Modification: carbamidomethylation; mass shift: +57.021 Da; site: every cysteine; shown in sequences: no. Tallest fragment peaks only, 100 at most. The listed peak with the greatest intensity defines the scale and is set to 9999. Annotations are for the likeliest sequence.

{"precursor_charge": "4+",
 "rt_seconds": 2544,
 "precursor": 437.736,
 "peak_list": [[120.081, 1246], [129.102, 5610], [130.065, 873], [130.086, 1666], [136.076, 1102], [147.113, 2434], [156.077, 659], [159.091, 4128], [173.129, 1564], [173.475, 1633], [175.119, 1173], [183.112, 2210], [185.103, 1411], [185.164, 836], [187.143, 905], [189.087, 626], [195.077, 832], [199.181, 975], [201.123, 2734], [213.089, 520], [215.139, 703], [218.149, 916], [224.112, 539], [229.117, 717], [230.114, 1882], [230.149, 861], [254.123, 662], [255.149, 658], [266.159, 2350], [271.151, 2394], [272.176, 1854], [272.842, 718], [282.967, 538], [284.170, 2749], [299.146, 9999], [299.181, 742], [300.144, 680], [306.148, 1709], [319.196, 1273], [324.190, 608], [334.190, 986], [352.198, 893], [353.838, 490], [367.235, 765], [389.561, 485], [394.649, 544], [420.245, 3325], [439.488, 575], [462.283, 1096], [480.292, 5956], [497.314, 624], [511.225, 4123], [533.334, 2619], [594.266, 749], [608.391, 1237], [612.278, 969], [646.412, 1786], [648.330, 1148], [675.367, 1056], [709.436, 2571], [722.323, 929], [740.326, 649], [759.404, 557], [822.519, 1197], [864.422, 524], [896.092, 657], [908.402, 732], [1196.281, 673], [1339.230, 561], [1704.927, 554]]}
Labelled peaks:
y1 +K	147.113
y2 +H	284.170
y4 +PV	480.292
y5 +K	608.391
y6 +T	709.436
y7 +I	822.519
b1 +[Formyl]-R	185.103
b2 +N	299.146
b4 +PD	511.225
b5 +T	612.278
b6 +Q	740.326
y1-H2O	129.102
y1-NH3	130.086
y2-H2O	266.159
y4-H2O	462.283
b5-H2O	594.266
b6-H2O	722.323
b7-H2O	908.402
a2	271.151
int(IT-CO)	187.143
int(IT)	215.139
int(TQ)	230.114
int(TK)	230.149
int(PVH)	334.190
immonium W	159.091
Call: [Formyl]-RNPDTQWITKPVHK
Probability correct: 0.75
Precursor neutral mass: 1746.915 Da

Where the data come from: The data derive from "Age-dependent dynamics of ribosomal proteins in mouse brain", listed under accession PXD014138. Sample organism: Mus musculus. Experimental condition: strain: CD-1 IGS. The enzyme used for digestion was trypsin. Data acquired on Orbitrap Fusion.